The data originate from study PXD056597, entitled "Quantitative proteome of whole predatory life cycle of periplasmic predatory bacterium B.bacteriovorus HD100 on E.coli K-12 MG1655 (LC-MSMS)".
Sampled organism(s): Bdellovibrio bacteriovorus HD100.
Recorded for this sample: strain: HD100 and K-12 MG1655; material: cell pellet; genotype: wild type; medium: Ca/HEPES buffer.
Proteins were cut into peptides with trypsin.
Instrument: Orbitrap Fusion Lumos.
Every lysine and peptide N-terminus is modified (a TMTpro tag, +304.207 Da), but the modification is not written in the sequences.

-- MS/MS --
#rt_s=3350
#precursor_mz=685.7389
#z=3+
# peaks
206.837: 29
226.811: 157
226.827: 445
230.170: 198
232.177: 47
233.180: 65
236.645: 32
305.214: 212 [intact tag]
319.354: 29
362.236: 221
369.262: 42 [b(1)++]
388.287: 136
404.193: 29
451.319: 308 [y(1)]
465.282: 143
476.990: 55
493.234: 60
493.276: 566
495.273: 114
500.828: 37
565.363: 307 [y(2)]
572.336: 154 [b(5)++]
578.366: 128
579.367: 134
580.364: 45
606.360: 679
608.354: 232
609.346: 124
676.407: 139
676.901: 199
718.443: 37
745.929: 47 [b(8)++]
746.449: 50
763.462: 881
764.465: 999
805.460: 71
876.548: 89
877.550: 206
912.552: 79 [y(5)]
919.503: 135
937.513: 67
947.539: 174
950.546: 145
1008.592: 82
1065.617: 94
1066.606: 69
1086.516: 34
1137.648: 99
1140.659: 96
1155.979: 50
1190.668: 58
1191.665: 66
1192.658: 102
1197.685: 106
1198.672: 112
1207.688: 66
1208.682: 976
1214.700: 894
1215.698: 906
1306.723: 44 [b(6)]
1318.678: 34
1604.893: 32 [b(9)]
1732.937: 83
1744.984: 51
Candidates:
* KAGYDYALNK	90%
Monoisotopic mass: 2054.1982 Da
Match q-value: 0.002
Source protein: Transport protein involved in the [Fe-S] cluster assembly (sufD, Q6MRA4)
Protein positions: 25-34